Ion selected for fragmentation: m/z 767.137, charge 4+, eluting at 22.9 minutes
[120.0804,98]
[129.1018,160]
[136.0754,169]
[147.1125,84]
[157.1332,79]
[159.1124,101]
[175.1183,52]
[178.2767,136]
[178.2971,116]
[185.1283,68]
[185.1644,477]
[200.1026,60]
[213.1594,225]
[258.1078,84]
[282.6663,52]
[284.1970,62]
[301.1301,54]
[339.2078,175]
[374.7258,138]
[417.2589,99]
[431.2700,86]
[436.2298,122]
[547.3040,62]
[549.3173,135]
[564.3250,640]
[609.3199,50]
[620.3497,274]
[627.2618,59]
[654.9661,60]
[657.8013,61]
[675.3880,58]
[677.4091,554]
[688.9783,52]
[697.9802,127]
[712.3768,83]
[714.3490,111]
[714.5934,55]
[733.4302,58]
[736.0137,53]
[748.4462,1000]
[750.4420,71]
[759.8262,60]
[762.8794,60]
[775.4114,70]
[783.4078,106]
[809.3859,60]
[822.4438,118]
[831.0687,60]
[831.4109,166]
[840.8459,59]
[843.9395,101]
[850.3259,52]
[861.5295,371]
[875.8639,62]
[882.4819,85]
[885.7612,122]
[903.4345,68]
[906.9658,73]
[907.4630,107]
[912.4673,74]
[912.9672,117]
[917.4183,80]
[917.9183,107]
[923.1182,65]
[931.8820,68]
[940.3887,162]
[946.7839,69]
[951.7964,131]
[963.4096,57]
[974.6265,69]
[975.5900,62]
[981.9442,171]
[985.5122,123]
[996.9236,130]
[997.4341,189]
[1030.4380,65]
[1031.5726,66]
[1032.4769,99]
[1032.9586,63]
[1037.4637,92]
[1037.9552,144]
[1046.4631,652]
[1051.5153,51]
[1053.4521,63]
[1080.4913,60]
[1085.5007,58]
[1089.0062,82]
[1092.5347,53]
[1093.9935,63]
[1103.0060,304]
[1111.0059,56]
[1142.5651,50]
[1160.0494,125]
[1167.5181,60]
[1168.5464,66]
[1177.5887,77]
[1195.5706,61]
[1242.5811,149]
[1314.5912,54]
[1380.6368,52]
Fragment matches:
147.1125 → y1
417.2589 → y3
564.3250 → y4
282.6663 → y4++
677.4091 → y5
339.2078 → y5++
748.4462 → y6
374.7258 → y6++
861.5295 → y7
431.2700 → y7++
974.6265 → y8
775.4114 → y13++
843.9395 → y14++
912.4673 → y15++
1092.5347 → y18++
1177.5887 → y20++
831.0687 → y21+++
951.7964 → y24+++
213.1594 → b2
284.1970 → b3
712.3768 → b6
783.4078 → b7
882.4819 → b8
1242.5811 → b11
809.3859 → b14++
917.4183 → b16++
981.9442 → b17++
654.9661 → b17+++
1046.4631 → b18++
697.9802 → b18+++
1103.0060 → b19++
129.1018 → y1-H2O
547.3040 → y4-NH3
1037.4637 → b18-H2O++
1037.9552 → b18-NH3++
1093.9935 → b19-H2O++
185.1644 → a2
762.8794 → parent-NH3++++
157.1332 → int. IA-CO
185.1283 → int. IA
200.1026 → int. AQ
301.1301 → int. YH
120.0804 → F immonium
136.0754 → Y immonium
912.9672 → y15++ 13C
917.9183 → b16++ 13C
Candidates:
- VIAQYHAVMNDHHTSEEELLAIFNRK | 99%
Modifications: none; Formula: C135H209N39O41S; Intensity explained: 63%; Bond coverage: 19 of 25; Precursor neutral mass: 3064.519 Da; Order not fixed by the main ion series: V1-I2, Q4-Y5, M9-D11, S15-E16, N24-R25

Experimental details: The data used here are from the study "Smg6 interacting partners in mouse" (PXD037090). The sample was prepared from Mus musculus. Adult mouse testis lysate in nondenaturing buffer; IP with anti-SMG6, anti-SMG7 or rabbit IgG on Dynabeads Protein G; washed; nanoLC (C18, 30 min gradient) Orbitrap MS with HCD data-dependent acquisition. Sample conditions: material: chromatoid body from testis; genotype: control (Smg6 floxed, Ngn3-Cre negative); extract: DDX4 immunoprecipitation (chromatoid body isolation). Peptides were produced with trypsin as the protease. Acquisition details: instrument LTQ Orbitrap Elite, fragmentation HCD.